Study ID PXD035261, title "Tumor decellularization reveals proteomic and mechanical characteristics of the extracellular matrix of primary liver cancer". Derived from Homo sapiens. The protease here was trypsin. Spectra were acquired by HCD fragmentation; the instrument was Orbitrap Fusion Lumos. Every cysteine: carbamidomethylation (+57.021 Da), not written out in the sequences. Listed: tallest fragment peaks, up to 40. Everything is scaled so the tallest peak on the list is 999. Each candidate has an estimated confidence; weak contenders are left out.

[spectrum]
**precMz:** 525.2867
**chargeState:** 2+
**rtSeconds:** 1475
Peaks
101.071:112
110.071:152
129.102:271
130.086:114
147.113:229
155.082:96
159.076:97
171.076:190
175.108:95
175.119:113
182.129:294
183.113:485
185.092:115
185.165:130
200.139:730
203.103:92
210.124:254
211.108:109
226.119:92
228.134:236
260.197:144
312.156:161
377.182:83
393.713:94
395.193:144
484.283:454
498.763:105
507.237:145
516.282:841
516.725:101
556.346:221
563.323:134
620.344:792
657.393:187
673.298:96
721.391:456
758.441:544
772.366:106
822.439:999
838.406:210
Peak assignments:
- y1, 147.113
- y2, 260.197
- y5, 563.323
- y6, 620.344
- y7, 721.391
- y8, 822.439
- b2, 228.134
- y1-18, 129.102
- y1-17, 130.086
- y6-64, 556.346
- y7-64, 657.393
- y8-64, 758.441
- b2-18, 210.124
- b2-17, 211.108
- b3-17, 312.156
- b7-18, 673.298
- b8-18, 772.366
- a1, 101.071
- a2, 200.139
- parent-18(2+), 516.282
- internal TG, 159.076
- internal TT-28, 175.108
- internal TT-18, 185.092
- internal TT, 203.103
Call: QVTTGGM[Oxidation]VLK
Confidence: high
Alternatives: nothing close
Modifications: oxidation on M7; Monoisotopic mass: 1048.5587 Da; Precursor mass error: +0.2 ppm; Matched intensity: 71%; Bonds covered: 6 of 9; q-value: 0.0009; Protein: Complement C1q subcomponent subunit B (C1QB, P02746); Position in protein: 206-215; Species: Homo sapiens; Observed mass: 1048.559 Da; Specificity: one end was not made by the enzyme